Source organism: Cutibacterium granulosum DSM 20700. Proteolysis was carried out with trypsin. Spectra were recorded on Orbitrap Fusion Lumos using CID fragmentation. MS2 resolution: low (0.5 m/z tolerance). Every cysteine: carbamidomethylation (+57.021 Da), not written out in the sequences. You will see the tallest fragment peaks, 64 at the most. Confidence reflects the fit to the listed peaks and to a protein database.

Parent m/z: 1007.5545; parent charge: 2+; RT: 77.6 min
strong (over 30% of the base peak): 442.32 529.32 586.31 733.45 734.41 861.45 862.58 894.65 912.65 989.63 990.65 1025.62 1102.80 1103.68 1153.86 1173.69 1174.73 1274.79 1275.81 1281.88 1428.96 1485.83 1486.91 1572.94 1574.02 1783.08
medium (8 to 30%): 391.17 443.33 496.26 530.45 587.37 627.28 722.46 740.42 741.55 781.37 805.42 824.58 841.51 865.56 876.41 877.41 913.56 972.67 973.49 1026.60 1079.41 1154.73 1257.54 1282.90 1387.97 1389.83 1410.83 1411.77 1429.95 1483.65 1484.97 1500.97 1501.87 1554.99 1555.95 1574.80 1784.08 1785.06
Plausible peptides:
  ESPTVLLTALQQFGSPLGR	0.99
Elemental formula: C90H148N24O28
Theoretical neutral mass: 2013.0895 Da
Matched intensity: 84%
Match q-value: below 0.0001
From protein: Bifunctional short chain isoprenyl diphosphate synthase (H641_06438, U1FAX8)
Location: 229-247
Protein's organism: Cutibacterium granulosum
Precursor neutral mass: 2013.094 Da
Residues whose order the peaks leave open: E1-V5, P16-L17, G18-R19
Peak annotations:
mz,ion
442.32,y4
989.63,y9
529.32,y5
733.45,y7
586.31,y6
861.45,y8
1574.02,b15 M+1
1428.96,b13
1572.94,b15
990.65,y9 M+1
1274.79,y12
734.41,y7 M+1
1485.83,b14
862.58,y8 M+1
912.65,b9
894.65,b9-18
1173.69,y11
1102.80,y10
1153.86,b11
1025.62,b10
1486.91,b14 M+1
1281.88,b12
1275.81,y12 M+1
1783.08,b17
443.33,y4 M+1
1784.08,b17 M+1
1500.97,y14
587.37,y6 M+1
740.42,b7
1429.95,b13 M+1
841.51,b8
1410.83,b13-18
1282.90,b12 M+1
913.56,b9 M+1
1501.87,y14 M+1
1555.95,b15-17
530.45,y5 M+1
1554.99,b15-18
627.28,b6
496.26,b5-18
741.55,b7 M+1
1387.97,y13
722.46,b7-18
1154.73,b11 M+1
1026.60,b10 M+1